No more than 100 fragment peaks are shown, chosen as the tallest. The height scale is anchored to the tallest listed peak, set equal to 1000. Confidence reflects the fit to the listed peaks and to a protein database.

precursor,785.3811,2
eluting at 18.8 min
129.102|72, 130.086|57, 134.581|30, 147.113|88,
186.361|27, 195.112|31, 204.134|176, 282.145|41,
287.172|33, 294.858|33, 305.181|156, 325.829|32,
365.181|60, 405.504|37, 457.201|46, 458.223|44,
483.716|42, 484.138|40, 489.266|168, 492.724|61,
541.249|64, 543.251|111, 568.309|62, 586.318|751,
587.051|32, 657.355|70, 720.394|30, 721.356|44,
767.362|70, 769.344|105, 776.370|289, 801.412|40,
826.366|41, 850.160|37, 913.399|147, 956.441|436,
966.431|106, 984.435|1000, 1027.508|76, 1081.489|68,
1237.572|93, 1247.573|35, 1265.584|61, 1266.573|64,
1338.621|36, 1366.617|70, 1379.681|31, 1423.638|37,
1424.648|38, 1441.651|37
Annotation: 129.102 [y(1)-H2O] | 130.086 [y(1)-NH3] | 147.113 [y(1)] | 195.112 [int. PP] | 204.134 [y(2)] | 282.145 [int. PPS] | 287.172 [y(3)-H2O] | 305.181 [y(3)] | 457.201 [b(8) 2+] | 483.716 [b(9)-H2O 2+] | 489.266 [y(5)] | 492.724 [b(9) 2+] | 541.249 [b(10) 2+] | 543.251 [b(4)] | 568.309 [y(6)-H2O] | 586.318 [y(6)] | 657.355 [y(7)] | 769.344 [b(6)] | 776.370 [precursor-H2O 2+] | 801.412 [y(9)] | 826.366 [b(7)] | 913.399 [b(8)] | 956.441 [a(9)] | 966.431 [b(9)-H2O] | 984.435 [b(9)] | 1027.508 [y(11)] | 1081.489 [b(10)] | 1237.572 [a(12)] | 1247.573 [b(12)-H2O] | 1265.584 [b(12)] | 1338.621 [a(13)] | 1366.617 [b(13)] | 1423.638 [b(14)] | 1424.648 [b(14) isotope]
Peptide candidates:
  EREQPEGSAPPSTGK, secure
Elemental formula: C64H104N20O26
Error: +2.9 ppm
Bonds covered: 9 of 14

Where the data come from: Source organism: Marchantia polymorpha. Proteolysis was carried out with trypsin. How were the spectra acquired? On Orbitrap Exploris 480, using HCD.